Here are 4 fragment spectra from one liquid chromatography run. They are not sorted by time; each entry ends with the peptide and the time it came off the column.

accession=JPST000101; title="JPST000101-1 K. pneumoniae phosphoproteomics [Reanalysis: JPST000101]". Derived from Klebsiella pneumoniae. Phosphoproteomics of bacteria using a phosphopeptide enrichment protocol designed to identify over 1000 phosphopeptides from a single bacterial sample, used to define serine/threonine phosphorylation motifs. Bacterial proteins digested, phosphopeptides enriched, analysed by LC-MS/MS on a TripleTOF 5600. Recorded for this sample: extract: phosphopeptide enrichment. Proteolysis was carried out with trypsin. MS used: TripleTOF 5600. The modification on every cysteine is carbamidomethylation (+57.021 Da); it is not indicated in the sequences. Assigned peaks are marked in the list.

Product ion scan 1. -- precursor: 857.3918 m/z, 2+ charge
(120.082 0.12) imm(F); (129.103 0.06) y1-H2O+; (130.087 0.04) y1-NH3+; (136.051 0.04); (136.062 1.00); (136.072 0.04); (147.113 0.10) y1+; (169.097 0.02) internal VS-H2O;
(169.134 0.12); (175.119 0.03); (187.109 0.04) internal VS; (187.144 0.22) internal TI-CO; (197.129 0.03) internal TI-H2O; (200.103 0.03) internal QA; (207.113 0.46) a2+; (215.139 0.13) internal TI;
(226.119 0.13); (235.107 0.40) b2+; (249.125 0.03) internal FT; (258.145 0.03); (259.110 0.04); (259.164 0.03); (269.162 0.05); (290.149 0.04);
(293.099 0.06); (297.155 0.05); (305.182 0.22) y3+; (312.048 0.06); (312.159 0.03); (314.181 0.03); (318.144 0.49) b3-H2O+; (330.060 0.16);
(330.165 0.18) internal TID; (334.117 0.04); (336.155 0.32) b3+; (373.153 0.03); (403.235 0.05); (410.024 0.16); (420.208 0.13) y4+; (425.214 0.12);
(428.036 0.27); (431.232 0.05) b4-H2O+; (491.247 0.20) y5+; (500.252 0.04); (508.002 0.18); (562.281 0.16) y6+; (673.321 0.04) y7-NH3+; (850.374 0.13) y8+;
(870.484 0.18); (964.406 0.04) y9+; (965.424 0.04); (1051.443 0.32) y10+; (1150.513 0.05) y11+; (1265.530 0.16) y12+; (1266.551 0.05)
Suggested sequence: SFTIDVSNCQAADGTK
Reliability: secure
RT: 45.6 min

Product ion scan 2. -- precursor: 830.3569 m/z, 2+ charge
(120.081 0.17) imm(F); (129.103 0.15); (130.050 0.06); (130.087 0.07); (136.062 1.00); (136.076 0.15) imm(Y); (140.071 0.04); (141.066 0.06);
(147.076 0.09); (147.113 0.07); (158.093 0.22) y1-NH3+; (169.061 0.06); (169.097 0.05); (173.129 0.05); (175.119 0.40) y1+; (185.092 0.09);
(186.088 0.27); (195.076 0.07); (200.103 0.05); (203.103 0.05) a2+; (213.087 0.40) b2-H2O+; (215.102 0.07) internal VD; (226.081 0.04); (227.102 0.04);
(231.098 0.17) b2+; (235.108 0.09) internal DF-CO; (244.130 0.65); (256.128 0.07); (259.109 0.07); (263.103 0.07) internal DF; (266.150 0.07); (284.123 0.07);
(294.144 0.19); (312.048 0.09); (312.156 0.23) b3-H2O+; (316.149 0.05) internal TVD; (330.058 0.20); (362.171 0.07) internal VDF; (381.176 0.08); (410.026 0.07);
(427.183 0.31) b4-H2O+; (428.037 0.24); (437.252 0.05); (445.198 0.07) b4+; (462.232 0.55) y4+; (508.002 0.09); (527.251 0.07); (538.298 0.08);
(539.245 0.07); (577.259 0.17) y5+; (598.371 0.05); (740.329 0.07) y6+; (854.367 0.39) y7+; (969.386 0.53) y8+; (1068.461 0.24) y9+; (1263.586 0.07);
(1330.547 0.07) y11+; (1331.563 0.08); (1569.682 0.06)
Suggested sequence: ETVDFVDNYDGTER
Reliability: secure
RT: 48.3 min

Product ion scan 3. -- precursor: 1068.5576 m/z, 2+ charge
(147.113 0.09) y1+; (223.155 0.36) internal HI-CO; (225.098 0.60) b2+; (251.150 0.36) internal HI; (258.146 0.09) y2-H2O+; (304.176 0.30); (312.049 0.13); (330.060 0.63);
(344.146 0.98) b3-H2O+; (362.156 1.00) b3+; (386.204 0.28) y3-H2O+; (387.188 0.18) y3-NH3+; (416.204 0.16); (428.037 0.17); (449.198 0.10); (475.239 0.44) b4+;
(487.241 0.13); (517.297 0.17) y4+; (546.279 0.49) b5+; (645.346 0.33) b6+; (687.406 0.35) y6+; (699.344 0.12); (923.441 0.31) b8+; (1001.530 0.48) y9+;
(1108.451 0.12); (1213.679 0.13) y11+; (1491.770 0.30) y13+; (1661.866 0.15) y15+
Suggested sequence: SHHIAVYDIVGEQGLLQEK
Reliability: secure
RT: 54.5 min

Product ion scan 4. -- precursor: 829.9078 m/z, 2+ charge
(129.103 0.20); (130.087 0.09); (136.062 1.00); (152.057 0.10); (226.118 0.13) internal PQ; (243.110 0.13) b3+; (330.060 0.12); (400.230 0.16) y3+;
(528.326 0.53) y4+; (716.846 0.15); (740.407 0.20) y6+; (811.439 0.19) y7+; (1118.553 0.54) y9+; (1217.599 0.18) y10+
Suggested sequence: NGAQAVCFAPDKPQR
Reliability: secure
RT: 35.7 min